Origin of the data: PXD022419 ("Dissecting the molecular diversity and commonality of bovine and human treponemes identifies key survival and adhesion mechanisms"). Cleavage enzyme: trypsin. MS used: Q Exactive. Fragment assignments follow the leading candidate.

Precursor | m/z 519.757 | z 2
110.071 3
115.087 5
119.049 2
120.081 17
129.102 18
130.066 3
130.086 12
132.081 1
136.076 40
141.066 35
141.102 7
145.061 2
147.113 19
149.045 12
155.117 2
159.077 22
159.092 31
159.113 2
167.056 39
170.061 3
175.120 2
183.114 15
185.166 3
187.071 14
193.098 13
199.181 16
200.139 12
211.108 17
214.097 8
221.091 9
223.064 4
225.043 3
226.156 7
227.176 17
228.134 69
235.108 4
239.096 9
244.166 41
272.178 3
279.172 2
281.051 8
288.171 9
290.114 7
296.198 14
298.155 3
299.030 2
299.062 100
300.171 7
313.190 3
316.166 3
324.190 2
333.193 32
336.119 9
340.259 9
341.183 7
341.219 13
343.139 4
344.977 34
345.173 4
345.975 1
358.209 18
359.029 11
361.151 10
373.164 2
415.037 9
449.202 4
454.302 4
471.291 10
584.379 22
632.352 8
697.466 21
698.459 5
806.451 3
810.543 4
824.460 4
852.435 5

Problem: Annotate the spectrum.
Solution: y1-H2O at 129.102, y1-NH3 at 130.086, immonium Y at 136.076, y1 at 147.113, a2 at 159.077, immonium W at 159.092, b2 at 187.071, y2-NH3 at 316.166, y2 at 333.193, y4 at 632.352, y6 at 852.435

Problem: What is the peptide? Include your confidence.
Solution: ADGYLWWK - high
Probable second peptide in the scan: LNILLLNPK, charge 2, m/z 519.34; its peaks: b2 at 228.134, y2 at 244.166, b3 at 341.219, y3 at 358.209, b4 at 454.302, y4 at 471.291, y5 at 584.379, y7 at 810.543